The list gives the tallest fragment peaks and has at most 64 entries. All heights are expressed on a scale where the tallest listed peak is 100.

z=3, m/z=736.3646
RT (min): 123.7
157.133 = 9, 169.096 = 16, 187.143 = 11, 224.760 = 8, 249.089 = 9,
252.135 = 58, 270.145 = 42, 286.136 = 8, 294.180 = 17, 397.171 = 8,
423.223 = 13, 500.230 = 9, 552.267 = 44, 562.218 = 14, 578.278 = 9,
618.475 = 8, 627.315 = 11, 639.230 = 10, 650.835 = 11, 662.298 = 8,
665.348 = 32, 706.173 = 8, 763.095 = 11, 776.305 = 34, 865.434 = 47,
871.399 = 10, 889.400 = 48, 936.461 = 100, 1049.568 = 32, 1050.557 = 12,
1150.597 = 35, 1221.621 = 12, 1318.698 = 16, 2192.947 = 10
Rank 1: M(+15.99)EN(+0.98)GIVDLPATLAEALEEFK
Probability: 0.95
Formula: C97H155N21O35S
Intensity explained: 81%
Cleavages seen: 12 of 19
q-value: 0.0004
Species: Bacillus subtilis
Marked peaks: 169.096 = internal-PA; 249.089 = a2; 252.135 = internal-PAT-H2O; 270.145 = internal-PAT; 294.180 = y2; 423.223 = y3; 552.267 = y4; 562.218 = b5; 650.835 = y12-H2O 2+; 665.348 = y5; 776.305 = b7; 865.434 = y7; 871.399 = b8-H2O; 889.400 = b8; 936.461 = y8; 1049.568 = y9; 1150.597 = y10; 1221.621 = y11; 1318.698 = y12

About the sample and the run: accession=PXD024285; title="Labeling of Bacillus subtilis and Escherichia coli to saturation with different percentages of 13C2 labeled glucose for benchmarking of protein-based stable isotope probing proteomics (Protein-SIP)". Species listed for the study: Escherichia coli and Bacillus subtilis subsp. subtilis 6051-HGW. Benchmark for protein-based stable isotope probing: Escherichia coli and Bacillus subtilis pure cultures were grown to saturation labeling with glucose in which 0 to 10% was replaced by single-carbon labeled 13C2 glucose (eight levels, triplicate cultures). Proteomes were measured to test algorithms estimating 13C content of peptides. Conditions of this sample: strain: ATCC 6051; material: cells; medium: Bacillus minimal medium with glucose; treatment: glucose-2-13C labeling; dose: 0% 13C2 glucose (natural abundance). Proteins were digested with trypsin. Setup: Q Exactive Plus, HCD.